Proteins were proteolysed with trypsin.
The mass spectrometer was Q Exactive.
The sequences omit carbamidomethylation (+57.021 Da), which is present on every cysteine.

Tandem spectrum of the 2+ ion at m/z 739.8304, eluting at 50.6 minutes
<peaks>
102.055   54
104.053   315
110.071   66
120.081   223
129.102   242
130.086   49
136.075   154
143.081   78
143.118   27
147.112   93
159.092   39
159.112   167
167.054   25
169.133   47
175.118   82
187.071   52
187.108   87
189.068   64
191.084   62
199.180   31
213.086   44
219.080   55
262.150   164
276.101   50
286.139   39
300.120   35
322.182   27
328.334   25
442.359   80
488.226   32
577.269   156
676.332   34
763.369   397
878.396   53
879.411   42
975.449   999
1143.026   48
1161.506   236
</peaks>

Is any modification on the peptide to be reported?
No, nothing to report.

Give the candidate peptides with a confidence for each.
* VSMGEPDSVWESR (prob. 0.99)

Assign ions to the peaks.
175.118 (y1); 262.150 (y2); 577.269 (y4); 676.332 (y5); 763.369 (y6); 878.396 (y7); 975.449 (y8); 488.226 (y8²⁺); 1161.506 (y10); 187.108 (b2); 159.112 (a2); 187.071 (int(GE)); 189.068 (int(MG)); 191.084 (int(SM-CO)); 213.086 (int(PD)); 219.080 (int(SM)); 276.101 (int(SMG)); 300.120 (int(PDS)); 102.055 (immonium E); 104.053 (immonium M); 159.092 (immonium W)

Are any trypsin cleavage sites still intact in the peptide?
It has none.

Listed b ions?
b2.